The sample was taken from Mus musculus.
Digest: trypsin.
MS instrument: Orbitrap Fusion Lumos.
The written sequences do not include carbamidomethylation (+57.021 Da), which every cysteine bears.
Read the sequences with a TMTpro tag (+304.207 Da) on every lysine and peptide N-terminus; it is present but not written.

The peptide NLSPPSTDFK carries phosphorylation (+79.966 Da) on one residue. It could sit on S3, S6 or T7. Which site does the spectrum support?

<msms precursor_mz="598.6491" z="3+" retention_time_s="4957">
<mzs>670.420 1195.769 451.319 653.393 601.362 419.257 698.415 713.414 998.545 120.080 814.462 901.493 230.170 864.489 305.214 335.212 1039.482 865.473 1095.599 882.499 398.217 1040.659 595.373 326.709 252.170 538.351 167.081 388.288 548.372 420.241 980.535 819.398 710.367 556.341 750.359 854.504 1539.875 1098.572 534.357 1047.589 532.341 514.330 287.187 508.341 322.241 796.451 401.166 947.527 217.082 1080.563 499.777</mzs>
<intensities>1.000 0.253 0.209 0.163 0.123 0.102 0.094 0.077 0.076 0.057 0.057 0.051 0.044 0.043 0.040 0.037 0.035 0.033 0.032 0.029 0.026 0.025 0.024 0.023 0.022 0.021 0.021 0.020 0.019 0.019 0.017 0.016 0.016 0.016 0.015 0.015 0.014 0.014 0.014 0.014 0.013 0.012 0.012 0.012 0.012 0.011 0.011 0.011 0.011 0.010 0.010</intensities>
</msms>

S3 is the modified position, so the peptide reads NLS[+79.9663]PPSTDFK. Putting the modification on S3 matches y5+ at 901.493, y6+ at 998.545 and y7+ at 1095.599; putting it on S6 does not. Supporting ion data: y4+ at 814.462, y5+ at 901.493 and y6+ at 998.545. Fit: S3, not T7.

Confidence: 99%
Ions assigned:
- y1+, 451.319
- y3+, 713.414
- y4+, 814.462
- y5+, 901.493
- y6+, 998.545
- y6++, 499.777
- y7+, 1095.599
- b1+, 419.257
- b2+, 532.341
- y4-H2O+, 796.451
- y6-H2O+, 980.535
- b2-H2O+, 514.330
- b3-H3PO4+, 601.362
- b4-H3PO4+, 698.415
- b6-H3PO4+, 882.499
- b8-H3PO4+, 1098.572
- internal PSTD, 401.166
- imm F, 120.080
- tag ion, 305.214